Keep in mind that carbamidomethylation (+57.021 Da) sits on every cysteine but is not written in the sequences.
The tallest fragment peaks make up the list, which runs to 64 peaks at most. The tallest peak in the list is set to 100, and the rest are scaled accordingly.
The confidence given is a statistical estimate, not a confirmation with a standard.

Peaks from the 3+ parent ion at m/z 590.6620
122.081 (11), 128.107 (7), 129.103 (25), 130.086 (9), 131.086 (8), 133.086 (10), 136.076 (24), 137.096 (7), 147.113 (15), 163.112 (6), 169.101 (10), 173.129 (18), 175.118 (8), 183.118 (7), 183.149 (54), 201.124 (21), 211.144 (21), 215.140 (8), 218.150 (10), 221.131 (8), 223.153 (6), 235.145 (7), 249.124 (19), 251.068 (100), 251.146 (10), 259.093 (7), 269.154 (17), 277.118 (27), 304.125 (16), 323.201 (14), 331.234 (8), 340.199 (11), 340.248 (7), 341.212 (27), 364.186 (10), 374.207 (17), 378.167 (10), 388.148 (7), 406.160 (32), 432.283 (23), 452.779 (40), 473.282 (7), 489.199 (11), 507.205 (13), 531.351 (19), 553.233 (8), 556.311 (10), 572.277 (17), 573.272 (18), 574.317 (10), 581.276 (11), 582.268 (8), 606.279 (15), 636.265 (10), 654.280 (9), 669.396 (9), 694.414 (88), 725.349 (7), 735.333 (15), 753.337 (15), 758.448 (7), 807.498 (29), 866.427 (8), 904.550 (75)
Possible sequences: {"VTFEEFLPIYVTLAK": "almost certain, 99%"}
Mods: none; Molecular formula: C87H132N16O23; Mass error: -0.5 ppm; Explained intensity: 48%; From protein: EF-hand domain-containing protein (pdam_00003671, A0A3M6V177); Location: 63-77; Neutral mass: 1768.964 Da; Order not fixed by the main ion series: V1-T2, F3-E5, F6-L7
Peak assignments: 129.103 (y1-H2O), 130.086 (y1-NH3), 136.076 (imm. Y), 147.113 (y1), 173.129 (a2), 201.124 (b2), 218.150 (y2), 331.234 (y3), 364.186 (internal YVT), 374.207 (internal PIY), 378.167 (internal TFE), 388.148 (internal FEE-H2O), 406.160 (internal FEE), 432.283 (y4), 452.779 (y8++), 507.205 (internal TFEE), 531.351 (y5), 553.233 (internal FEEF), 606.279 (b5), 694.414 (y6), 735.333 (b6-H2O), 807.498 (y7), 866.427 (b7), 904.550 (y8)

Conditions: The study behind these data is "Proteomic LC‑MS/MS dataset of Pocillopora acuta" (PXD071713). Origin (species): Pocillopora acuta. The proteins had been digested by trypsin. Which instrument and fragmentation? Q Exactive HF and HCD.